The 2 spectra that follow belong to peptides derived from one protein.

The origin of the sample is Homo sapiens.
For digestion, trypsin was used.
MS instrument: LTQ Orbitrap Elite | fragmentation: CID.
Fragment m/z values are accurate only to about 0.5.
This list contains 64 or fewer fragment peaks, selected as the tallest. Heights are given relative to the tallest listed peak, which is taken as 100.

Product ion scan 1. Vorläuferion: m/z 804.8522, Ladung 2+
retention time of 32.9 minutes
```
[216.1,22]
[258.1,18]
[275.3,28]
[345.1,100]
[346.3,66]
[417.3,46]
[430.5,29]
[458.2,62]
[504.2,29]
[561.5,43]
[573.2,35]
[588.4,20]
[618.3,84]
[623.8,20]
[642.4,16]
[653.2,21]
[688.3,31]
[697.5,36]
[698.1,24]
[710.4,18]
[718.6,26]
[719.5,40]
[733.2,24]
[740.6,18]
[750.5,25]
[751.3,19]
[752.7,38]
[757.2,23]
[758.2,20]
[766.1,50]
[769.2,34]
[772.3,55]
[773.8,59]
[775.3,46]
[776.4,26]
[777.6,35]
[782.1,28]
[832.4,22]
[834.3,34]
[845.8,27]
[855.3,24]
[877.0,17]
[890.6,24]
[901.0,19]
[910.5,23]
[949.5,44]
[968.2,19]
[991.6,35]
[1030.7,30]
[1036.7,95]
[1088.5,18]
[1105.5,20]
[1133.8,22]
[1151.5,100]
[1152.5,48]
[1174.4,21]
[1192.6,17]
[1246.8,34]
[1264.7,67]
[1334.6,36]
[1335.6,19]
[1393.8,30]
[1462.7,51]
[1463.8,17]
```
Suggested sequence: (+57.02)-SAEIDSDDTGGSAAQK
Chance of being right: 85%
Peak annotations: {"y2": 275.3, "y4": 417.3, "y5": 504.2, "y6": 561.5, "y7": 618.3, "y8": 719.5, "y9": 834.3, "y10": 949.5, "y11": 1036.7, "y12": 1151.5, "y13": 1264.7, "y14": 1393.8, "y14^2+": 697.5, "y15^2+": 733.2, "b2": 216.1, "b3": 345.1, "b4": 458.2, "b5": 573.2, "b7": 775.3, "b8": 890.6, "b9": 991.6, "b11": 1105.5, "b12": 1192.6, "b14": 1334.6, "b15": 1462.7, "y2-NH3": 258.1, "b6-H2O": 642.4, "b7-H2O": 757.2, "b12-H2O": 1174.4, "b7 iso1": 776.4, "y12 iso1": 1152.5, "b14 iso1": 1335.6, "b15 iso1": 1463.8}

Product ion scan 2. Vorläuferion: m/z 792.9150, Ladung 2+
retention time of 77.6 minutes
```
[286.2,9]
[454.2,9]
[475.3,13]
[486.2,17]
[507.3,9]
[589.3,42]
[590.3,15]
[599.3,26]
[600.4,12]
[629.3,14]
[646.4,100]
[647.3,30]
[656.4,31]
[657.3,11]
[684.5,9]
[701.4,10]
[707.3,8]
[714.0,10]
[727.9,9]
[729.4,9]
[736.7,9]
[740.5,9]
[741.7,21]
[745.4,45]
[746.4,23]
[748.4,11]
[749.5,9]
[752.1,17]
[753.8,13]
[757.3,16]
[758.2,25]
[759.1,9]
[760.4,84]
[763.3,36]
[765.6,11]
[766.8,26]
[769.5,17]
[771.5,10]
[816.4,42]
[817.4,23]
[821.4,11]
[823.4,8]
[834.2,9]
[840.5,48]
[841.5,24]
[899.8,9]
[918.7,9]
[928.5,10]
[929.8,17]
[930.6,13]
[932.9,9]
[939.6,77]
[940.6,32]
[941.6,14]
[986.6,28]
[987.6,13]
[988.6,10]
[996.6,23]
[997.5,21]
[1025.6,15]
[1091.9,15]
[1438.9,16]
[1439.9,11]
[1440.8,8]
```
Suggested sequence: (+57.02)-DLAEIGIAVGNNDVK
Chance of being right: 90%
Peak annotations: {"y4": 475.3, "y5": 589.3, "y6": 646.4, "y7": 745.4, "y8": 816.4, "y10": 986.6, "b2": 286.2, "b4": 486.2, "b5": 599.3, "b6": 656.4, "b7": 769.5, "b8": 840.5, "b9": 939.6, "b10": 996.6, "b14": 1438.9, "y6-NH3": 629.3, "y5 iso1": 590.3, "b5 iso1": 600.4, "y6 iso1": 647.3, "b6 iso1": 657.3, "y7 iso1": 746.4, "y8 iso1": 817.4, "b8 iso1": 841.5, "b9 iso1": 940.6, "y10 iso1": 987.6, "b14 iso1": 1439.9}

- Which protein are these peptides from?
  Kinesin-1 heavy chain (KIF5B, P33176).

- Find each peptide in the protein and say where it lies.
  DLAEIGIAVGNNDVK (561-575), SAEIDSDDTGGSAAQK (814-829).

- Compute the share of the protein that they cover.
  31 of 963 residues (3%).